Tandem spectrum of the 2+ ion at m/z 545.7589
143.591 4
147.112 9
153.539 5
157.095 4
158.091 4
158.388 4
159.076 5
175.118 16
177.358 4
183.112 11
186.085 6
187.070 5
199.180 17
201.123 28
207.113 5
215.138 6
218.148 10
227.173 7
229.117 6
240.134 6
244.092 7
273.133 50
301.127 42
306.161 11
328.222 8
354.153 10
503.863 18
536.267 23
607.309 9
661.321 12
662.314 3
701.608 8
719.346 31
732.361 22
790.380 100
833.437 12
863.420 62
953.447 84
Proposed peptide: HYAGVQEMR, 99%
Modifications: none | Formula: C46H71N15O14S | Error: +0.6 ppm | Explained intensity: 52% | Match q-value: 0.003 | Neutral mass: 1089.503 Da
Peak labels: 157.095 int(GV), 158.091 y1-NH3, 175.118 y1, 273.133 a2, 301.127 b2, 306.161 y2, 354.153 b3-H2O, 719.346 y6, 790.380 y7, 953.447 y8

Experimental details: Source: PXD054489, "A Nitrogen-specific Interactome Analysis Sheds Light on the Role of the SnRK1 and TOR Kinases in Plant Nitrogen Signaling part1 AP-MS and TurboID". Sample: Arabidopsis thaliana. Recorded for this sample: strain: PSB-D cell culture; material: cell suspension culture cells. Peptides were produced with trypsin as the protease. Tandem mass spectra were obtained on Q Exactive.